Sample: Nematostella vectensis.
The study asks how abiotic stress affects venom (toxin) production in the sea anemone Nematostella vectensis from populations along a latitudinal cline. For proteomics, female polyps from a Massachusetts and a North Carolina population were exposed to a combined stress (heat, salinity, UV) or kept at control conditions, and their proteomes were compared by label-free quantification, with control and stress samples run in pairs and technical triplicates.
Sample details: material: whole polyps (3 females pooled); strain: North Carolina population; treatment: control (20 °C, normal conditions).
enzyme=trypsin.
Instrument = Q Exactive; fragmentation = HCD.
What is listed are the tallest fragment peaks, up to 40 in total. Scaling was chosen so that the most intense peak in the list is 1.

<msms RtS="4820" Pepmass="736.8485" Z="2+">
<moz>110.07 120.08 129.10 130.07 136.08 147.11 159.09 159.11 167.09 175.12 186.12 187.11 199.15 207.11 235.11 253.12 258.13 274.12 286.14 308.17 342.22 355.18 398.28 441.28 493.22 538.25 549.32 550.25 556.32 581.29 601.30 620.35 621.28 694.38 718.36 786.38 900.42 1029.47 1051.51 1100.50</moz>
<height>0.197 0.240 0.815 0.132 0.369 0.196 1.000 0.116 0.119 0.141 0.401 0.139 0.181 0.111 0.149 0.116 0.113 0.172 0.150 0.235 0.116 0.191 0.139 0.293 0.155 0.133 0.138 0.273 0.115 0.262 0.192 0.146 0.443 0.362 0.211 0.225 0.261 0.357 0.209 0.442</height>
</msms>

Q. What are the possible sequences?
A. VSWAENGQGSYFK (0.99)

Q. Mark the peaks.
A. 120.08 immonium F, 129.10 y1-H2O, 136.08 immonium Y, 147.11 y1, 159.09 immonium W, 159.11 a2, 187.11 b2, 355.18 b3-H2O, 601.30 y5, 786.38 y7, 900.42 y8, 1029.47 y9, 1100.50 y10

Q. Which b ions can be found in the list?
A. b2.

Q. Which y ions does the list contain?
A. y1, y5, y7, y8, y9 and y10.

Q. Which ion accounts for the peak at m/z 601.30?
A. That peak, m/z 601.30, is y5: the last 5 residues (GSYFK), charge 1+.